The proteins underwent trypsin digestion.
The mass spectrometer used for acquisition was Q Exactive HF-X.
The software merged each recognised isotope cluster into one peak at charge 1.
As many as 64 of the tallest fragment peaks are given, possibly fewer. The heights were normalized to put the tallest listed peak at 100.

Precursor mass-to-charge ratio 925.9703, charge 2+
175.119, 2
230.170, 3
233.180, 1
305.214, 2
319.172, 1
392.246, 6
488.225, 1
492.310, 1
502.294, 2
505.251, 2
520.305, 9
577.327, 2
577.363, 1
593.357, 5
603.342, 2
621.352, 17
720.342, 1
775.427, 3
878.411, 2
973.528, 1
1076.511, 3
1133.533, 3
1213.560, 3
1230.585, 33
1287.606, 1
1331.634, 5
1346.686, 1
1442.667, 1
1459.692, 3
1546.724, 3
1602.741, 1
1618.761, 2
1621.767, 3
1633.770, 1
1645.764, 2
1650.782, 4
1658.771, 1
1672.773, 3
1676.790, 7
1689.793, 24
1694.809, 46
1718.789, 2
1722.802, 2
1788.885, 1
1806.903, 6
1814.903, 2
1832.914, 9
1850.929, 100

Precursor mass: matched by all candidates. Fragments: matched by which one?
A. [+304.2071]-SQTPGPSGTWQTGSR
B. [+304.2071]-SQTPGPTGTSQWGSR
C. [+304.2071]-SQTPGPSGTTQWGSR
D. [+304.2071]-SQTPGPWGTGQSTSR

B.

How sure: near certain, 99%
Ions assigned: [(175.119, "y1"), (319.172, "y3"), (505.251, "y4"), (720.342, "y6"), (878.411, "y8"), (1076.511, "y10"), (1133.533, "y11"), (1230.585, "y12"), (1331.634, "y13"), (1459.692, "y14"), (392.246, "b1"), (520.305, "b2"), (621.352, "b3"), (775.427, "b5"), (973.528, "b7"), (1346.686, "b11"), (488.225, "y4-NH3"), (1213.560, "y12-NH3"), (1442.667, "y14-NH3"), (502.294, "b2-H2O"), (603.342, "b3-H2O"), (492.310, "a2"), (593.357, "a3"), (1850.929, "precursor"), (305.214, "tag ion")]